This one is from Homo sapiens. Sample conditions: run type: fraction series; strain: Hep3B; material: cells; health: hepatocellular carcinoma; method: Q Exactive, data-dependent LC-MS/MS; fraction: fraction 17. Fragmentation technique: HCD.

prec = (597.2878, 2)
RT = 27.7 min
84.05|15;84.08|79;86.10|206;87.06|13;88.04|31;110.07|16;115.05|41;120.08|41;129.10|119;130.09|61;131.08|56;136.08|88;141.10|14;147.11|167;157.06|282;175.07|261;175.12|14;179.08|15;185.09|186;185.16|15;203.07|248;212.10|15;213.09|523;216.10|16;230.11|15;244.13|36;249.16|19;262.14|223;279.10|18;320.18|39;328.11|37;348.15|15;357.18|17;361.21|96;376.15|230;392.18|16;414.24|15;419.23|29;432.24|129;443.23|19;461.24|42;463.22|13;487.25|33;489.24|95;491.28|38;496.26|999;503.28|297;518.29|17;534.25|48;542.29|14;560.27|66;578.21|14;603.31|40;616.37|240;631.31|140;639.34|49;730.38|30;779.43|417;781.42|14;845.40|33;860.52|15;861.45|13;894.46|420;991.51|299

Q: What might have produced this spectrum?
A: SDPDYLAAVDK, probability 0.99

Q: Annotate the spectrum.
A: 84.08: immonium K-NH3, 86.10: immonium L/I, 88.04: immonium D, 129.10: y1-H2O, 130.09: y1-NH3, 136.08: immonium Y, 147.11: y1, 175.07: a2, 185.09: internal DP-CO, 203.07: b2, 213.09: internal DP, 244.13: y2-H2O, 262.14: y2, 279.10: internal DY, 328.11: internal DPD, 357.18: internal AAVD, 361.21: y3, 376.15: internal PDY, 392.18: internal DYL, 419.23: internal YLAA, 432.24: y4, 487.25: y9-H2O^2, 489.24: internal PDYL, 496.26: y9^2, 503.28: y5, 560.27: internal PDYLA, 578.21: b5, 616.37: y6, 631.31: internal PDYLAA, 779.43: y7, 894.46: y8, 991.51: y9